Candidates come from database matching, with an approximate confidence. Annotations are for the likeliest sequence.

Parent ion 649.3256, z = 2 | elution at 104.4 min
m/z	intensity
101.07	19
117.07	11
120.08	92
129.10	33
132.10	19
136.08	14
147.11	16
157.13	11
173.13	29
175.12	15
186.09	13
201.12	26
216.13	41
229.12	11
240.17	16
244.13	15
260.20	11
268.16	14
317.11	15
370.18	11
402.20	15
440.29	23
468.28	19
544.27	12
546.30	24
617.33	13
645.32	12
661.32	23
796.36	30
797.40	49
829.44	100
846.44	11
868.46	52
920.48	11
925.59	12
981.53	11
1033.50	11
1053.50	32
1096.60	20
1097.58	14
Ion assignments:
147.11  y1
260.20  y2
868.46  y8
981.53  y9
317.11  b4
129.10  y1-H2O
120.08  Imm-F
Leading candidate: GGSDLAFGEFGLK
Conf.: highly likely, 90%
Explained intensity: 25%
Precursor neutral mass: 1296.637 Da
Residues the ladder does not order: G1-D4, A6-G11

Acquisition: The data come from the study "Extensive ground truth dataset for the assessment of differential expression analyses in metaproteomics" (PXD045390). Digestion enzyme: trypsin. Instrument: Orbitrap Exploris 480, HCD.